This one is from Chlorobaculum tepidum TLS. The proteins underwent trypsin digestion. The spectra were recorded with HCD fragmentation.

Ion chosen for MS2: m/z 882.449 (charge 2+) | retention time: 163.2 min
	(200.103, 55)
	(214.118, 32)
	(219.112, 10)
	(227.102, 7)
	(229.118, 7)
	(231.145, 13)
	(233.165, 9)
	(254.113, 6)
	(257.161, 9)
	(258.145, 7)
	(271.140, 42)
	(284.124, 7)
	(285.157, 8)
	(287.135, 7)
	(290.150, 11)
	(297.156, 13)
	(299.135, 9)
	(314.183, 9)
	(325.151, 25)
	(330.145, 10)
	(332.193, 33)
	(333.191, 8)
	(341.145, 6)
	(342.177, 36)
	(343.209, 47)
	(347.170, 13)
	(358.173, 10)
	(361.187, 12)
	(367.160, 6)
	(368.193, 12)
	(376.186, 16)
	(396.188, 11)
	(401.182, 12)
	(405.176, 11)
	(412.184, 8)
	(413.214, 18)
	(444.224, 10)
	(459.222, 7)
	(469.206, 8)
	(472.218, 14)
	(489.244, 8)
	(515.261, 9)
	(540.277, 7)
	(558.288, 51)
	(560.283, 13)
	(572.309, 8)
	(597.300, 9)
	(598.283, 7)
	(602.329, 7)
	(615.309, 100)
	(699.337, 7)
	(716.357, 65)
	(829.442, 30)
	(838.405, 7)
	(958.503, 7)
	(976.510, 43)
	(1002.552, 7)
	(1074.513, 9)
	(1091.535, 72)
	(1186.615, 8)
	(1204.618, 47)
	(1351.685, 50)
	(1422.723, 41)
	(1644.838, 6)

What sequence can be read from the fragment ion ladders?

The precursor at m/z 882.449, charge 2+, has a neutral mass of 1762.883 Da.

We read the y series from the C-terminus, starting from water plus a proton (19.018):
y(n) 332.193: +313.175 = a gap, not read here
y(n) 558.288: +226.095 = maybe E + P; order not shown
y(n) 615.309: +57.021 = G
y(n) 716.357: +101.048 = T
y(n) 829.442: +113.085 = L/I
y(n) 976.510: +147.068 = F
y(n) 1091.535: +115.025 = D
y(n) 1204.618: +113.083 = L/I
y(n) 1351.685: +147.067 = F
y(n) 1422.723: +71.038 = A
The last y ion falls 341.17 short of MH+, which corresponds to a gap, not read here

b series read N-terminus first; origin at a proton (1.007):
b(n) 214.118: +213.111 = maybe G + R, or N + V; order not shown
b(n) 342.177: +128.059 = Q
b(n) 413.214: +71.037 = A
b(n) 560.283: +147.069 = F

Together the steps give [gap 213.111]QAFLDFLTG[gap 226.095][gap 313.175], with each open stretch written as its mass. Read L as L or I.

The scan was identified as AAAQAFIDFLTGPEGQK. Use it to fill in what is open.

The gap of 213.111 is AAA, calculated 213.111.
The gap of 226.095 is PE, calculated 226.095.
The gap of 313.175 is GQK, calculated 313.175.
Whole peptide: calculated 1762.889 Da, measured 1762.883.

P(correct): 99%
Assignments: 200.103 [int. AQ], 214.118 [b3], 219.112 [int. AF], 227.102 [int. PE], 229.118 [int. ID], 257.161 [y2-H2O], 258.145 [y2-NH3], 271.140 [int. AAQ], 284.124 [int. GPE], 314.183 [y3-H2O], 325.151 [b4-NH3], 332.193 [y3], 341.145 [int. GPEG], 342.177 [b4], 347.170 [int. QAF], 376.186 [int. FID], 396.188 [b5-NH3], 412.184 [int. PEGQ], 413.214 [b5], 540.277 [y5-H2O], 558.288 [y5], 560.283 [b6], 597.300 [y6-H2O], 598.283 [y6-NH3], 615.309 [y6], 699.337 [y7-NH3], 716.357 [y7], 829.442 [y8], 958.503 [y9-H2O], 976.510 [y9], 1074.513 [y10-NH3], 1091.535 [y10], 1186.615 [y11-H2O], 1204.618 [y11], 1351.685 [y12], 1422.723 [y13]